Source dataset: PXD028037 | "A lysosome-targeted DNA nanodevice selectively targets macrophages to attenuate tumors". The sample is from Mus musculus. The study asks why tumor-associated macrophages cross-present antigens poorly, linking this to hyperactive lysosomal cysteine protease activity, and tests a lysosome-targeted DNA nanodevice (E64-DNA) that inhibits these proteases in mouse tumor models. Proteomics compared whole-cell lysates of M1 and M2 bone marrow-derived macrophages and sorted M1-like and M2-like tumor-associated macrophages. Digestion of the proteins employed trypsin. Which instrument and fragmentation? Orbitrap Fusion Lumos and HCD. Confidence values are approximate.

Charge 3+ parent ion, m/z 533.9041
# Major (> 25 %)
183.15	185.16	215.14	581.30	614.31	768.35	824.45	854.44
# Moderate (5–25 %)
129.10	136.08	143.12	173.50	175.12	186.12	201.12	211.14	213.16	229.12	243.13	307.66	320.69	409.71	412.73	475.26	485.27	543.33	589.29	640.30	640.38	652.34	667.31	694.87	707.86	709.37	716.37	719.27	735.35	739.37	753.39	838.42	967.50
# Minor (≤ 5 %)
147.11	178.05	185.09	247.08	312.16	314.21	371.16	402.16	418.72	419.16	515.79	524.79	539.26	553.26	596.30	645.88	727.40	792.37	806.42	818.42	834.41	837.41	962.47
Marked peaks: [(147.11, "y1"), (553.26, "y4"), (667.31, "y5"), (768.35, "y6"), (247.08, "b2"), (419.16, "b4"), (719.27, "b7"), (129.10, "y1-H2O"), (136.08, "immonium Y")]
Assignment: MDATANDITNDQYK
Certainty: high, 90%
Monoisotopic mass: 1598.6883 Da
Precursor error: +1.4 ppm
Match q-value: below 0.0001
Taxon: Mus musculus
Probable co-eluting peptide: VLTTAGSYVR, charge 2, m/z 533.80; its peaks: y1 175.12, b2 213.16, b3 314.21, y5 581.30, y6 652.34, y7 753.39, y8 854.44